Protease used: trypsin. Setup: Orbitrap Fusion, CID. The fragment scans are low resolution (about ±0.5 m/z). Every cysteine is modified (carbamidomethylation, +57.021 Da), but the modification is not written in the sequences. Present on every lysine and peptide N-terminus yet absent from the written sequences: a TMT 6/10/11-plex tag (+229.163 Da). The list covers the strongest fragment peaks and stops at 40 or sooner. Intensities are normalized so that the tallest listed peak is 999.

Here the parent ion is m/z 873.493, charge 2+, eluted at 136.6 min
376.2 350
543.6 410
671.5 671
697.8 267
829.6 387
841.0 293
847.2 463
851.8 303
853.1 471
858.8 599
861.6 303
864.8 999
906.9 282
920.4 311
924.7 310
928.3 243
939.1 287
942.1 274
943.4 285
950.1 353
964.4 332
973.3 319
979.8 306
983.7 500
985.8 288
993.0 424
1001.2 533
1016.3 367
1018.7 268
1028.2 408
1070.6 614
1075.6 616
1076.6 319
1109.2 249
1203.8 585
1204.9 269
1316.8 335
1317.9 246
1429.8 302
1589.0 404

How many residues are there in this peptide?
Peptide length = 13 residues.

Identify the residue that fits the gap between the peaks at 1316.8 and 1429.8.
The gap comes to 113.0. The residue that fits is leucine or isoleucine (L/I), residue mass 113.1.

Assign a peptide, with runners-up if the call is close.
{"SLLQGTIQMIQER": "99%"}

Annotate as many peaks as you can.
precursor-H2O^2+: 864.8
b4: 671.5
y9: 1075.6
b8: 1070.6
y10: 1203.8
b3: 543.6
b6: 829.6
y11: 1316.8
y9 isotope: 1076.6
y12: 1429.8
y10 isotope: 1204.9
y8: 1018.7
y11 isotope: 1317.9